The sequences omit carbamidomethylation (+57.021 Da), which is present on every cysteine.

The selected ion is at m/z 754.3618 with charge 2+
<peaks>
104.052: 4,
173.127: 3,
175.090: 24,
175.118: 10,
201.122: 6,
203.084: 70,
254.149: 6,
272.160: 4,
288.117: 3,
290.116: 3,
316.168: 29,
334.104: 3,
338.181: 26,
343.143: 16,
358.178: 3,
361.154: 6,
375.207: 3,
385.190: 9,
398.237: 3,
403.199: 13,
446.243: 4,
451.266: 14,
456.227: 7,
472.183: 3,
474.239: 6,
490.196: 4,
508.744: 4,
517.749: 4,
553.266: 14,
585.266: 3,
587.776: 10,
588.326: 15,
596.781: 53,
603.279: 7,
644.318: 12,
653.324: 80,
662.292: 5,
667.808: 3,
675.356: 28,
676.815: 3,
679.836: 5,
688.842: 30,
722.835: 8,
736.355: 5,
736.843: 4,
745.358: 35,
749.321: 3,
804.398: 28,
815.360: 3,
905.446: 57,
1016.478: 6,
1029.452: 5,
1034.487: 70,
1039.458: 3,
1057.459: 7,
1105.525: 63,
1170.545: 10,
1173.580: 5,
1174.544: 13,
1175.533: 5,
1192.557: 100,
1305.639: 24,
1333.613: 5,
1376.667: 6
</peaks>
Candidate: MALSAETESHIYR 0.99
Precursor mass error: -3.1 ppm
Cleavages seen: 12 of 12
Peak labels:
<peaks>
104.052: 4 <imm M>,
173.127: 3 <int. LS-CO>,
175.090: 24 <a2>,
175.118: 10 <y1>,
201.122: 6 <int. LS>,
203.084: 70 <b2>,
254.149: 6 <int. ALS-H2O>,
272.160: 4 <int. ALS>,
288.117: 3 <int. SAE>,
290.116: 3 <?>,
316.168: 29 <b3>,
334.104: 3 <?>,
338.181: 26 <y2>,
343.143: 16 <?>,
358.178: 3 <?>,
361.154: 6 <?>,
375.207: 3 <a4>,
385.190: 9 <b4-H2O>,
398.237: 3 <?>,
403.199: 13 <b4>,
446.243: 4 <a5>,
451.266: 14 <y3>,
456.227: 7 <b5-H2O>,
472.183: 3 <?>,
474.239: 6 <b5>,
490.196: 4 <?>,
508.744: 4 <y8-H2O++>,
517.749: 4 <y8++>,
553.266: 14 <y9++>,
585.266: 3 <b6-H2O>,
587.776: 10 <y10-H2O++>,
588.326: 15 <y4>,
596.781: 53 <y10++>,
603.279: 7 <b6>,
644.318: 12 <y11-H2O++>,
653.324: 80 <y11++>,
662.292: 5 <?>,
667.808: 3 <?>,
675.356: 28 <y5>,
676.815: 3 <?>,
679.836: 5 <y12-H2O++>,
688.842: 30 <y12++>,
722.835: 8 <?>,
736.355: 5 <?>,
736.843: 4 <?>,
745.358: 35 <precursor-H2O++>,
749.321: 3 <?>,
804.398: 28 <y6>,
815.360: 3 <b8-H2O>,
905.446: 57 <y7>,
1016.478: 6 <y8-H2O>,
1029.452: 5 <?>,
1034.487: 70 <y8>,
1039.458: 3 <b10-H2O>,
1057.459: 7 <b10>,
1105.525: 63 <y9>,
1170.545: 10 <b11>,
1173.580: 5 <?>,
1174.544: 13 <y10-H2O>,
1175.533: 5 <y10-NH3>,
1192.557: 100 <y10>,
1305.639: 24 <y11>,
1333.613: 5 <b12>,
1376.667: 6 <y12>
</peaks>

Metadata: Sample conditions: run type: standard. Dissociation method: HCD. Material: synthetic peptides.